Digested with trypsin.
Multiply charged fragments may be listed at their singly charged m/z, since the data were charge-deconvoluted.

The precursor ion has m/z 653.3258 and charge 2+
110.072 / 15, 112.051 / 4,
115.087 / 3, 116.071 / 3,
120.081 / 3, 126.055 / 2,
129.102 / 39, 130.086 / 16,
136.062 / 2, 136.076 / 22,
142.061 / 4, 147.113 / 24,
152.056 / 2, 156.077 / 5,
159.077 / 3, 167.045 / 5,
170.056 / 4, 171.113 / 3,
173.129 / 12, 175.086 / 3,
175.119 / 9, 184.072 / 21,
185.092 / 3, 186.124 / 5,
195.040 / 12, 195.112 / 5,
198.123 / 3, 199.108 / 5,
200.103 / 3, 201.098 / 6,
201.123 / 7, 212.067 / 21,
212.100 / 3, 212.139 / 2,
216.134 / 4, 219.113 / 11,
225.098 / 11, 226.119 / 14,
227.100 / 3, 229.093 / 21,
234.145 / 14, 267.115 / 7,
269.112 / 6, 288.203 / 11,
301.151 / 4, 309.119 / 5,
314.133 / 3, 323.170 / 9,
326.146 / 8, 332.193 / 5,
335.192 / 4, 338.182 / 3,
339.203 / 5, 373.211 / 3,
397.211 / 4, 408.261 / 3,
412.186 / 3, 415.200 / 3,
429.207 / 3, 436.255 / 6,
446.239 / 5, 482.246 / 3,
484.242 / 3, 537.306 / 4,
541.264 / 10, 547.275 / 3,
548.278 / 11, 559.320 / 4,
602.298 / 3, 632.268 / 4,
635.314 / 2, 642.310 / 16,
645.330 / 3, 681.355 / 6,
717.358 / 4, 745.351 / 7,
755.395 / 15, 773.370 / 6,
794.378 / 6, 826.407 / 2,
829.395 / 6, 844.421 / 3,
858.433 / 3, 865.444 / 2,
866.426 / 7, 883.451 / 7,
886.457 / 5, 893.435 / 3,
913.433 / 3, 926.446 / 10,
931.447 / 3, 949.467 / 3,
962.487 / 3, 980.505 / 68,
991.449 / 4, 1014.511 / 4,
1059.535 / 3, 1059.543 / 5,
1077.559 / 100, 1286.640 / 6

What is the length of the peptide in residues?
Residue count: 12.

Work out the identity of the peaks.
129.102 [y1-H2O] | 130.086 [y1-NH3] | 136.076 [imm Y] | 147.113 [y1] | 159.077 [int TG] | 195.112 [int PP] | 198.123 [int PQ-CO] | 201.098 [a2] | 212.067 [b2-NH3] | 216.134 [y2-H2O] | 226.119 [int PQ] | 229.093 [b2] | 234.145 [y2] | 309.119 [b3-NH3] | 323.170 [int PPQ] | 326.146 [b3] | 339.203 [int PQL] | 397.211 [y3] | 436.255 [int PPQL] | 482.246 [y9-NH3++] | 484.242 [y4] | 537.306 [int PPQLT] | 541.264 [y5] | 642.310 [y6] | 755.395 [y7] | 865.444 [y8-H2O] | 866.426 [y8-NH3] | 883.451 [y8] | 962.487 [y9-H2O] | 980.505 [y9] | 1059.543 [y10-H2O] | 1077.559 [y10]

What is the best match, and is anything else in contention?
* NNPPQLTGSYSK - very high

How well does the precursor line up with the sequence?
The expected m/z is 653.3253, making the error +0.7 ppm.

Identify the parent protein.
non-specific serine/threonine protein kinase (LOC118273005, A0A9R0D9S7, Spodoptera frugiperda), residues 314 to 325 (other genes whose proteins hold it: 2).

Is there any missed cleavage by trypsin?
No missed sites.

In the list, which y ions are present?
y1, y2, y3, y4, y5, y6, y7, y8, y9 and y10.